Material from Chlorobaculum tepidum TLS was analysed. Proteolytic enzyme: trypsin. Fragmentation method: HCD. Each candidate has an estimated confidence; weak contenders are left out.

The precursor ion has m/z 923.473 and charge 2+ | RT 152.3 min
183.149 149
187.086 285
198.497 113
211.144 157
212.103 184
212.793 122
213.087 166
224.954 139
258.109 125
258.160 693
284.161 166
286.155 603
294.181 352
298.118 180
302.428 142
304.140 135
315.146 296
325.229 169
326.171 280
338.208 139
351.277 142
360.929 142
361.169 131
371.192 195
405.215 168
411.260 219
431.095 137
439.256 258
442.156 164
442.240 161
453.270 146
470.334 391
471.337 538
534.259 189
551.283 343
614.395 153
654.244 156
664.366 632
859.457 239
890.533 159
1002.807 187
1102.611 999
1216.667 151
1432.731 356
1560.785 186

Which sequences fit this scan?
VWQTDNPDLIIQEFK - firm

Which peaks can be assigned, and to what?
y9 = 1102.611, a2 = 258.160, y5 = 664.366, b2 = 286.155, y12 = 1432.731, y2 = 294.181, y4 = 551.283, int(WQ) = 315.146, int(PDL) = 326.171, int(PDLI) = 439.256, int(IQE) = 371.192, y4-NH3 = 534.259, y13 = 1560.785, int(NP) = 212.103, y3-H2O = 405.215, int(PD) = 213.087, int(DNPD) = 442.156, y7 = 890.533, y10 = 1216.667, int(QE) = 258.109

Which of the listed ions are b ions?
b2.